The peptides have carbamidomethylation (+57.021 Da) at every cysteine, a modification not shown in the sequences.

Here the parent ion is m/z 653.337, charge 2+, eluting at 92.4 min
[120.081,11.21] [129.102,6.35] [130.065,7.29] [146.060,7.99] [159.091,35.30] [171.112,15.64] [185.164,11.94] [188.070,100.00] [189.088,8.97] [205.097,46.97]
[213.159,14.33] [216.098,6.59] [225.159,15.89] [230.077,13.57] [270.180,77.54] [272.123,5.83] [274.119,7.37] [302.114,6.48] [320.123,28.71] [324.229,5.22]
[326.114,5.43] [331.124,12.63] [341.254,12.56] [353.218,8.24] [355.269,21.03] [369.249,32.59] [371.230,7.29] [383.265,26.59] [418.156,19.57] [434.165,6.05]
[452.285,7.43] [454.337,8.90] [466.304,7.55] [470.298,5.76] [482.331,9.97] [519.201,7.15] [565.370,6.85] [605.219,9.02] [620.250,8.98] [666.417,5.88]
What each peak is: y1 +W = 205.097, y2 +D = 320.123, y3 +N = 434.165, b2 +IG = 171.112, b3 +V = 270.180, b4 +I = 383.265, b5 +V = 482.331, y2-H2O = 302.114, y5-NH3 = 605.219, b6-H2O = 565.370, b7-H2O = 666.417, a4 = 355.269, a5 = 454.337, internal-VI-CO = 185.164, internal-TS = 189.088, internal-VI = 213.159, internal-TN = 216.098, internal-ND = 230.077, internal-TND = 331.124, internal-GVIV = 369.249, internal-STND = 418.156, immonium W = 159.091
Peptide call: IGVIVTTSTNDW - firm, 99%
PTMs: none
Share of listed intensity explained: 64%
Cleavages seen: 7 of 11
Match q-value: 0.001
Taxon: Homo sapiens

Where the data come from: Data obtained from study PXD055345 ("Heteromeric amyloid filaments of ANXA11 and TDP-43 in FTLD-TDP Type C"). The sample under study is from Homo sapiens. The sample: material: prefrontal cortex, sarkosyl-insoluble filament extract; clinical group: FTLD-TDP type C; extract: sarkosyl-insoluble, chymotrypsin digest; fraction: 4. The protein sample was treated with chymotrypsin for digestion. Which instrument and fragmentation? Q Exactive Plus and HCD.